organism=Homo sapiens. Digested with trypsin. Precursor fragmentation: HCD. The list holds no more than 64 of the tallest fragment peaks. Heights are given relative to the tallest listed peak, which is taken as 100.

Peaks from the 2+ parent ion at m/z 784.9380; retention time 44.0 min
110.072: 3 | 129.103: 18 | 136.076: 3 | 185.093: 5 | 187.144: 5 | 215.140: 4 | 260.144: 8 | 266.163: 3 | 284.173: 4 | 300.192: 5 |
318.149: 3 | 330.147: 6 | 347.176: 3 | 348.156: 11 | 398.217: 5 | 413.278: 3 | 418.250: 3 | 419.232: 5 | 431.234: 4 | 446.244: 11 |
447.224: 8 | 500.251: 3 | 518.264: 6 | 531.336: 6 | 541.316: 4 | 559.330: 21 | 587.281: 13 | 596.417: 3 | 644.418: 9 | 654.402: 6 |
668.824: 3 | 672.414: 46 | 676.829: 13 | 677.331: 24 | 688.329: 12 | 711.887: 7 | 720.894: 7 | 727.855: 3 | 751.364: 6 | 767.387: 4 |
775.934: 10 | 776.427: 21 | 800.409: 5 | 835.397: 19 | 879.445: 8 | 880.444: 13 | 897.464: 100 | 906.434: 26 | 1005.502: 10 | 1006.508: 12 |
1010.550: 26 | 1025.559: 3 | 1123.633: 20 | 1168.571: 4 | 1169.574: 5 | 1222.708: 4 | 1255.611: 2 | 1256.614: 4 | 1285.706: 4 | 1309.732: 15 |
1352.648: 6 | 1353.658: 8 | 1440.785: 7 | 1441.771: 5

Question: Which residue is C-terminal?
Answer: Lysine, K.

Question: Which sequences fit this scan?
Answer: KMSVIIPGMTLNHK, 0.99

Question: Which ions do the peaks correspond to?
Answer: imm H = 110.072, y1-H2O = 129.103, int. TL-CO = 187.144, int. TL = 215.140, b2 = 260.144, y2-H2O = 266.163, y2 = 284.173, int. SVI = 300.192, int. MSV = 318.149, b3-NH3 = 330.147, b3 = 347.176, y3 = 398.217, int. SVII = 413.278, a4 = 418.250, int. MSVI = 431.234, b4 = 446.244, a5 = 531.336, b5-H2O = 541.316, b5 = 559.330, a6 = 644.418, b6-H2O = 654.402, b6 = 672.414, b13++ = 711.887, y13++ = 720.894, prec-H2O++ = 775.934, prec-NH3++ = 776.427, y7 = 800.409, y8-H2O = 879.445, y8-NH3 = 880.444, y8 = 897.464, y9 = 1010.550, y10 = 1123.633, y11 = 1222.708, b12 = 1285.706, y12 = 1309.732, y13 = 1440.785

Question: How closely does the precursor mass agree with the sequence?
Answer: The calculated m/z equals 784.9362; accordingly, the error equals +2.3 ppm.

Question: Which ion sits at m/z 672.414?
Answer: Identity of m/z 672.414: b6 - the first 6 residues (KMSVII), charge 1+.